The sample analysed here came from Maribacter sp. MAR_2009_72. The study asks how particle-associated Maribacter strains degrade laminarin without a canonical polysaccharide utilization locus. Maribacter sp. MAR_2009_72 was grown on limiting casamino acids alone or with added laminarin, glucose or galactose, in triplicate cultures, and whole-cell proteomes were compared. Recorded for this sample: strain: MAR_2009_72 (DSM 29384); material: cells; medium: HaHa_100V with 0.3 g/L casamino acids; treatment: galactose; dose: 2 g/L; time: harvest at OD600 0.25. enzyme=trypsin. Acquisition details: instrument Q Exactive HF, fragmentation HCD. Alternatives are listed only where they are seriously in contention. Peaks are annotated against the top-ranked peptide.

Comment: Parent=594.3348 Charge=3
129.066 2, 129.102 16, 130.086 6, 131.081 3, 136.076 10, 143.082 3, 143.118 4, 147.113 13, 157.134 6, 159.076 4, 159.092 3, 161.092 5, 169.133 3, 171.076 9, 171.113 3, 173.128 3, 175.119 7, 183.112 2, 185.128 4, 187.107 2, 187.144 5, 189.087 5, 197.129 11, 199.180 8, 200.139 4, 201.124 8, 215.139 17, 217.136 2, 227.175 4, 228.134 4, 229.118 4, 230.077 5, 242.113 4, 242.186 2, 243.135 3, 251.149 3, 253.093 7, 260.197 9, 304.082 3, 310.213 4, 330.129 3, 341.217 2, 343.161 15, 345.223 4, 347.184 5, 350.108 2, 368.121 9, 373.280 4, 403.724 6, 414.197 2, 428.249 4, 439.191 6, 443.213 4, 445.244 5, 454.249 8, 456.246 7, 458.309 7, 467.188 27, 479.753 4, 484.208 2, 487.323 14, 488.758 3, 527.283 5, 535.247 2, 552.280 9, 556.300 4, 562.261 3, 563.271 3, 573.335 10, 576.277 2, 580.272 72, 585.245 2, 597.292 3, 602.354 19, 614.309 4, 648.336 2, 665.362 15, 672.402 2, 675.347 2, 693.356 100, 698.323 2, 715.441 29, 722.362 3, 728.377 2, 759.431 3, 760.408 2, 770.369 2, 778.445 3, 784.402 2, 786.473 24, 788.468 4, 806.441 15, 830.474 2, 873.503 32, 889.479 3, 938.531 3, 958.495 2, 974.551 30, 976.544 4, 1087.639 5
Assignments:
| m/z | ion |
|---|---|
| 147.113 | y1 +K |
| 260.197 | y2 +L |
| 373.280 | y3 +L |
| 187.144 | y3++ |
| 487.323 | y4 +N |
| 602.354 | y5 +D |
| 715.441 | y6 +I |
| 786.473 | y7 +A |
| 873.503 | y8 +S |
| 974.551 | y9 +T |
| 1087.639 | y10 +I |
| 253.093 | b2 +HD |
| 368.121 | b3 +D |
| 467.188 | b4 +V |
| 580.272 | b5 +L |
| 693.356 | b6 +L |
| 347.184 | b6++ |
| 806.441 | b7 +I |
| 403.724 | b7++ |
| 454.249 | b8++ +T |
| 129.102 | y1-H2O |
| 130.086 | y1-NH3 |
| 242.186 | y2-H2O |
| 428.249 | y8-H2O++ |
| 350.108 | b3-H2O |
| 562.261 | b5-H2O |
| 675.347 | b6-H2O |
| 889.479 | b8-H2O |
| 445.244 | b8-H2O++ |
| 488.758 | b9-H2O++ |
| 439.191 | a4 |
| 552.280 | a5 |
| 665.362 | a6 |
| 778.445 | a7 |
| 131.081 | int. SA-CO |
| 157.134 | int. AI-CO |
| 159.076 | int. SA |
| 161.092 | int. TS-CO |
| 171.076 | int. TS-H2O |
| 185.128 | int. AI |
| 189.087 | int. TS |
| 197.129 | int. IT-H2O |
| 199.180 | int. LL-CO |
| 200.139 | int. NL-CO |
| 201.124 | int. ID-CO |
| 215.139 | int. IT |
| 227.175 | int. LL |
| 228.134 | int. NL |
| 229.118 | int. ID |
| 230.077 | int. DN |
| 330.129 | int. DDV |
| 341.217 | int. NLL |
| 343.161 | int. IDN |
| 414.197 | int. AIDN |
| 443.213 | int. DDVL |
| 456.246 | int. IDNL |
What it could be:
  HDDVLLITSAIDNLLK with an M+1 precursor (high, 90%)
Calculated mass: 1778.9778 Da | Order not shown by the fragments: H1-D2